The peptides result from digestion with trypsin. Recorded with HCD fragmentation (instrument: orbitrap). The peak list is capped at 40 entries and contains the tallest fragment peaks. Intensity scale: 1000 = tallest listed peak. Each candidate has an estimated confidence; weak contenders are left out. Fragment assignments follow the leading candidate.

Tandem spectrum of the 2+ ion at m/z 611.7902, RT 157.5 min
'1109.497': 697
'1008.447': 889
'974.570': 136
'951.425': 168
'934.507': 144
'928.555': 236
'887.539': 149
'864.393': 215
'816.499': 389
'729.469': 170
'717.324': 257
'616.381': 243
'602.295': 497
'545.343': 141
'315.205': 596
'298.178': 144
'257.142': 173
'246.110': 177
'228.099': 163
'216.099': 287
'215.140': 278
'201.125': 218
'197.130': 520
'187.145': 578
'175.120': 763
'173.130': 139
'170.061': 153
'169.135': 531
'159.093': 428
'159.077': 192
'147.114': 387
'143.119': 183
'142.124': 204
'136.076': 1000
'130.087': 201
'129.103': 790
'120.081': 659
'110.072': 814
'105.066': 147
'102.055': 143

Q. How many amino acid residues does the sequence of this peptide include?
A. The peptide has 10 residues.

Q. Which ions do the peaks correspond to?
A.
m/z 175.120: y1 +R
m/z 602.295: y4 +YYT
m/z 717.324: y5 +D
m/z 864.393: y6 +F
m/z 951.425: y7 +S
m/z 1008.447: y8 +G
m/z 1109.497: y9 +T
m/z 215.140: b2 +IT
m/z 197.130: b2-H2O
m/z 187.145: a2
m/z 159.077: internal TG
m/z 228.099: internal TGS-H2O
m/z 246.110: internal TGS
m/z 120.081: immonium F
m/z 136.076: immonium Y

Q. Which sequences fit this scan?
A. ITGSFDYYTR (confidence 99%)

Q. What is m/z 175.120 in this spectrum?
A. It is y1 at m/z 175.120: the last residue (R), charge 1+.